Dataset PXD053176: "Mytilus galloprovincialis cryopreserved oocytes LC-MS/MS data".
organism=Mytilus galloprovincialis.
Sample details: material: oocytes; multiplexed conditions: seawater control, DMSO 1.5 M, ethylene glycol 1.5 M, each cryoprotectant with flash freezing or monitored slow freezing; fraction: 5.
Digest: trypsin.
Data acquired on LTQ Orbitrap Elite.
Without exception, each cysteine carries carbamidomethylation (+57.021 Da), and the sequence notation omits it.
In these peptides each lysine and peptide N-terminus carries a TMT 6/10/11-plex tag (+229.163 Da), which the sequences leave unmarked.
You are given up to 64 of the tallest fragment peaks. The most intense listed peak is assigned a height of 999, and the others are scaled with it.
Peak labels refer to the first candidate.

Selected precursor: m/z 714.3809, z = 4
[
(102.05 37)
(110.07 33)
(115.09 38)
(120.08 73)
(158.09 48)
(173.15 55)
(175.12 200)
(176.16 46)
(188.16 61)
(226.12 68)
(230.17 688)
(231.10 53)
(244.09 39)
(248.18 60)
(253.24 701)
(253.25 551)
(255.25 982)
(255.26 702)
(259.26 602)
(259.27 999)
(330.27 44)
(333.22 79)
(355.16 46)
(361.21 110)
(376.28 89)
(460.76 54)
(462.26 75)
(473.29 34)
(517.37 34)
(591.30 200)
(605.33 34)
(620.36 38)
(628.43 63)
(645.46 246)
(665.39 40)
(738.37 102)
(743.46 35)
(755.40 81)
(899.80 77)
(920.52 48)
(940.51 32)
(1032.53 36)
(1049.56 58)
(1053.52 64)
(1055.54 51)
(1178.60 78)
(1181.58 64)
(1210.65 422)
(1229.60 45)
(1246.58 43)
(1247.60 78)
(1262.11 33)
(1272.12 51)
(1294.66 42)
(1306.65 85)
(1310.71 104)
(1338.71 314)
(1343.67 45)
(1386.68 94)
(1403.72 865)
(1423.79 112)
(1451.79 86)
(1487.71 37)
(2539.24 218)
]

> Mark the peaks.
102.05,Imm-E
120.08,Imm-F
158.09,y1-NH3
175.12,y1
230.17,intact tag
333.22,a1
355.16,int PQE
361.21,b1
460.76,y5++
462.26,b2
591.30,b3
620.36,int FKD
628.43,y3-NH3
645.46,y3
738.37,b4
743.46,y4-NH3
755.40,y14+++
920.52,y5
1032.53,y6-NH3
1049.56,y6
1178.60,y7
1210.65,b6
1310.71,a7
1338.71,b7
1386.68,y9-NH3
1403.72,y9
1451.79,b8

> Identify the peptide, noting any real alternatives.
MTEFKDQLPQEECDKLR, 99%

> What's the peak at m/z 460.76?
Peak at m/z 460.76, assigned y5++: the last 5 residues (CDKLR), charge 2+.

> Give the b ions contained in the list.
b1, b2, b3, b4, b6, b7 and b8.